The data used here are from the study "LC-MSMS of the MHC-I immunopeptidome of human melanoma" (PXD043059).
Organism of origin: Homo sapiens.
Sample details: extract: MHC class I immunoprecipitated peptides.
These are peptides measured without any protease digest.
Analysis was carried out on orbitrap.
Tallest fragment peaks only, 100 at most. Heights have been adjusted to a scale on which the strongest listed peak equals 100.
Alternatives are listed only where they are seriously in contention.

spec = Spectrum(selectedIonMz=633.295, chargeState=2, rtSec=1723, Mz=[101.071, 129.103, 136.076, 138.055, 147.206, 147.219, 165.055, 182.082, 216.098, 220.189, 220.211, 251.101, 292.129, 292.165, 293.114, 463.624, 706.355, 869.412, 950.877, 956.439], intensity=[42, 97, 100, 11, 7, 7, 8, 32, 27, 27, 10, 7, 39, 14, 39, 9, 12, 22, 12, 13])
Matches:
1) KYKGNDYSQY [0.99]
Mods: none; Elemental formula: C57H80N14O19; Theoretical neutral mass: 1264.5724 Da; Intensity explained: 65%; Backbone bonds with an ion: 5 of 9; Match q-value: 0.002; Organism: Homo sapiens; Stretches of unproven order: K1-Y2, K3-D6
Peak annotations: 101.071 (imm. Q), 136.076 (imm. Y), 182.082 (y1), 216.098 (internal SQ), 251.101 (internal YS), 292.129 (y2-H2O), 292.165 (b2), 293.114 (y2-NH3), 706.355 (b6), 869.412 (b7), 956.439 (b8)